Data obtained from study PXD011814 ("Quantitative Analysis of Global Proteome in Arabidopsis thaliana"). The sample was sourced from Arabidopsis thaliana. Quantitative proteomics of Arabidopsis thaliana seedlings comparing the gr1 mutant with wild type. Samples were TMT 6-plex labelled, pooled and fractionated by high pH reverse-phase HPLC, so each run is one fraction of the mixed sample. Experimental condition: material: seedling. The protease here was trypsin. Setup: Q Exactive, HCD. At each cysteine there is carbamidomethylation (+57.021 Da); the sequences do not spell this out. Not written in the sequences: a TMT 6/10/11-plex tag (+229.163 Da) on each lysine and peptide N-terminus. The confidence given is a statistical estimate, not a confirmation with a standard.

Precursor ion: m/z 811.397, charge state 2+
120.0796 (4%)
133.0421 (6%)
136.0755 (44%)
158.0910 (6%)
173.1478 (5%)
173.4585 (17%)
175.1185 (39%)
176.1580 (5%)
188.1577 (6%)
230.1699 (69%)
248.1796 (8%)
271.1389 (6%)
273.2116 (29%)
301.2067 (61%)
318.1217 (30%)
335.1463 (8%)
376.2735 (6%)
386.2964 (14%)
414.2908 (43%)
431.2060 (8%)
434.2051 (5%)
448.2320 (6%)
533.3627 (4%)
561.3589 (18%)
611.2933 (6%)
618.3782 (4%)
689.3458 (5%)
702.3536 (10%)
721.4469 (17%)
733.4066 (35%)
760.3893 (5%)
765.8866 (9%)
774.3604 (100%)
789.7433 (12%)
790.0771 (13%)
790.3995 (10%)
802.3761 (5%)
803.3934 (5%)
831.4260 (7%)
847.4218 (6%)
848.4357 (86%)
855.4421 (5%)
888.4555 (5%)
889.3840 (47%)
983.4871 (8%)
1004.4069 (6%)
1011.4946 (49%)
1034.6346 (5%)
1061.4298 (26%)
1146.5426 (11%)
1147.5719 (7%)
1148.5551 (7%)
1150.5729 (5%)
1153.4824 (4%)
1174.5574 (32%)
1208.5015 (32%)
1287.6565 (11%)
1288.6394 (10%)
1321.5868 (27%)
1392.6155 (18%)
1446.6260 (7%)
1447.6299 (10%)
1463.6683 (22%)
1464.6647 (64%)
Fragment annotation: 175.1185 y1 +R, 335.1463 y2 +C, 448.2320 y3 +I, 611.2933 y4 +Y, 774.3604 y5 +Y, 889.3840 y6 +D, 1004.4069 y7 +D, 1061.4298 y8 +G, 1208.5015 y9 +F, 1321.5868 y10 +L, 301.2067 b1 +A, 414.2908 b2 +L, 561.3589 b3 +F, 618.3782 b4 +G, 733.4066 b5 +D, 848.4357 b6 +D, 1011.4946 b7 +Y, 1174.5574 b8 +Y, 158.0910 y1-NH3, 318.1217 y2-NH3, 431.2060 y3-NH3, 273.2116 a1, 386.2964 a2, 533.3627 a3, 120.0796 immonium F, 133.0421 immonium C(cam), 136.0755 immonium Y, 230.1699 cleaved tag
Sequences that fit:
  ALFGDDYYICR | secure
Calculated monoisotopic mass: 1620.7809 Da
Intensity explained: 70%
Bonds covered: 10 of 10
Observed mass: 1620.779 Da